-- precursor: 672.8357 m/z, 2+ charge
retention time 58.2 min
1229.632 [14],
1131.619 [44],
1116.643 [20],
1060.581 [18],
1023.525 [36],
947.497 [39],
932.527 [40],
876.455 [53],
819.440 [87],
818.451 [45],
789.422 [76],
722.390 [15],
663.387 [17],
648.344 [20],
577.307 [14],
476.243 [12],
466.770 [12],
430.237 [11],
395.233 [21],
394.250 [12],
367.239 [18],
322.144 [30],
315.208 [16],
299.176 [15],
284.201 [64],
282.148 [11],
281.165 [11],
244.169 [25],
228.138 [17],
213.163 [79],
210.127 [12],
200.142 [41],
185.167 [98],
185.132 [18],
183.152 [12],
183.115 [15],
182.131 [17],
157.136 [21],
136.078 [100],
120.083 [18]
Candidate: TGYFSPLAMMAR
Match confidence: 90%
Chemical formula: C60H93N15O16S2
Monoisotopic mass: 1343.6366 Da
Error: +15.0 ppm
Cleavages seen: 3 of 11
Precursor neutral mass: 1343.657 Da
Residues whose order the peaks leave open: T1-Y3, P6-R12
Interpreted peaks:
1229.632 [14] (?),
1131.619 [44] (?),
1116.643 [20] (?),
1060.581 [18] (?),
1023.525 [36] (y9),
947.497 [39] (?),
932.527 [40] (?),
876.455 [53] (y8),
819.440 [87] (?),
818.451 [45] (?),
789.422 [76] (y7),
722.390 [15] (?),
663.387 [17] (?),
648.344 [20] (?),
577.307 [14] (?),
476.243 [12] (?),
466.770 [12] (?),
430.237 [11] (?),
395.233 [21] (?),
394.250 [12] (?),
367.239 [18] (?),
322.144 [30] (b3),
315.208 [16] (?),
299.176 [15] (?),
284.201 [64] (?),
282.148 [11] (?),
281.165 [11] (?),
244.169 [25] (?),
228.138 [17] (?),
213.163 [79] (?),
210.127 [12] (?),
200.142 [41] (?),
185.167 [98] (?),
185.132 [18] (?),
183.152 [12] (?),
183.115 [15] (?),
182.131 [17] (?),
157.136 [21] (?),
136.078 [100] (imm. Y),
120.083 [18] (imm. F)

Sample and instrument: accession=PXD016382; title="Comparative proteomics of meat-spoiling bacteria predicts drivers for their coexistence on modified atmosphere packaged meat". Experimental condition: material: bacterial cells; medium: meat simulation medium; time: exponential growth phase. The digesting enzyme was trypsin. Instrument used: Q Exactive HF-X. Fragmentation used: HCD.